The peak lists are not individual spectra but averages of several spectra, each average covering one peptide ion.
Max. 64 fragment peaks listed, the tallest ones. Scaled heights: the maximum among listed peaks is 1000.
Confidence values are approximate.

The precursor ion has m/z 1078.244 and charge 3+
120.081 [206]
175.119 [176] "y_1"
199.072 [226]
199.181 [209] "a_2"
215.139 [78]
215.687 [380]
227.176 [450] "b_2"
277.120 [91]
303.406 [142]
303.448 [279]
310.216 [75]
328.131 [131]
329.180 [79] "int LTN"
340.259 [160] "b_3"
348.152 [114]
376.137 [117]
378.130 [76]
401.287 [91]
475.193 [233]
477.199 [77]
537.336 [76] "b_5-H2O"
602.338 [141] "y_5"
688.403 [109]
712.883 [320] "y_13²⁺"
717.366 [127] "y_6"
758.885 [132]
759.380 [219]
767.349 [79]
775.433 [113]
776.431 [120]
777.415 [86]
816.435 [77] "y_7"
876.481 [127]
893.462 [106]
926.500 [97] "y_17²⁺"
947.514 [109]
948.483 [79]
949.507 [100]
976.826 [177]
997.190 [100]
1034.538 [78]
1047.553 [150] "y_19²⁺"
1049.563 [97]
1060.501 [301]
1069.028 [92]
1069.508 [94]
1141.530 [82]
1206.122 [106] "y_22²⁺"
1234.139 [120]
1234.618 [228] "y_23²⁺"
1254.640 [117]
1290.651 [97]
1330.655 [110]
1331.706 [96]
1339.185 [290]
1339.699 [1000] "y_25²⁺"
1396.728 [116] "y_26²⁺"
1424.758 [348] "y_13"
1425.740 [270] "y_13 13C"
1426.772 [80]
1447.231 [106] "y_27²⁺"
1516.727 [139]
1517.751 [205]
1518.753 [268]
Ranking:
1. LLLTNPLGSTELELN[+0.9840]AQPGNVQLVDNKGQR, probability 70%
2. LLLTNPLGSTELELNAQPGN[+0.9840]VQLVDNKGQR, probability 15%
From protein: Outer-membrane lipoprotein LolB (lolB, P61320)

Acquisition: Origin (species): Escherichia coli. Fragmentation mode: HCD.